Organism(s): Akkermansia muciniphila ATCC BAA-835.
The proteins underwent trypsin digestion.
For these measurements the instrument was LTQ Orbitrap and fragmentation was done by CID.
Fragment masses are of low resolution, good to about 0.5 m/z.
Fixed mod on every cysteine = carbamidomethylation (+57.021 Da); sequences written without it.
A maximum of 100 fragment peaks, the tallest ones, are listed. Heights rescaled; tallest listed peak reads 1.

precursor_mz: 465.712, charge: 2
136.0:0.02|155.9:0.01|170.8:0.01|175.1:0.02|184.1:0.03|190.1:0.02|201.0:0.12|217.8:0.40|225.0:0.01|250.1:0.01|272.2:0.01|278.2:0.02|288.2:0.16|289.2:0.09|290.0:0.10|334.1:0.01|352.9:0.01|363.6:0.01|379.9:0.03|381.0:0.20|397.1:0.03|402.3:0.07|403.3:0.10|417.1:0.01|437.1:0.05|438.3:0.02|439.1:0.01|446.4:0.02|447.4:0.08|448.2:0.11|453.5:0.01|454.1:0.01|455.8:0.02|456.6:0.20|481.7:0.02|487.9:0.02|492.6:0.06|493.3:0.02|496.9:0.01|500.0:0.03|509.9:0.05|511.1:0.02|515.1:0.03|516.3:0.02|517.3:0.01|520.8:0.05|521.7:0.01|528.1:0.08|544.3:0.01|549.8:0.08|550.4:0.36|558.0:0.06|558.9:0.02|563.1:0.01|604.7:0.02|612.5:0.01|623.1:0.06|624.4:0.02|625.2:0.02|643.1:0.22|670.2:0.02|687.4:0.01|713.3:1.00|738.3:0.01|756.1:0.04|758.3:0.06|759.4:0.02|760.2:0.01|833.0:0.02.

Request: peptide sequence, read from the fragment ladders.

Since the precursor at m/z 465.712 has charge 2+, its neutral mass is 929.409 Da.

Start at 19.018 (water plus a proton) and follow the y series from the C-terminus:
y1 175.1: +156.1 = R
y2 288.2: +113.1 = L/I
y3 403.3: +115.1 = D
y4 550.4: +147.1 = F
y5 713.3: +162.9 = Y
Whole peptide (MH+) minus the last y ion: 217.1 = perhaps C(+57.02) + G (order unknown)

b series, read from the N-terminus, starting from a proton (1.007):
b2 217.8: +216.8 = perhaps C(+57.02) + G (order unknown)
b3 381.0: +163.2 = Y
b4 528.1: +147.1 = F
b5 643.1: +115.0 = D
b6 756.1: +113.0 = L/I
Delta mass, final b ion to full peptide (MH+ minus water): 156.3 = R

The steps fix {216.8}YFDLR, where a mass stands for residues that they leave open. I and L are not distinguished.

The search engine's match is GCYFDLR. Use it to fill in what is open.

GC(+57.02) accounts for the 216.8 gap (calc. 217.052).
Total: 929.407 Da calculated, 929.409 Da from the precursor.

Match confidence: confident, 99%
Fragment ions: 136.0: immonium Y, 175.1: y1, 201.0: b2-NH3, 217.8: b2, 288.2: y2, 381.0: b3, 403.3: y3, 437.1: y6++, 456.6: p-H2O++, 528.1: b4, 550.4: y4, 643.1: b5, 713.3: y5, 756.1: b6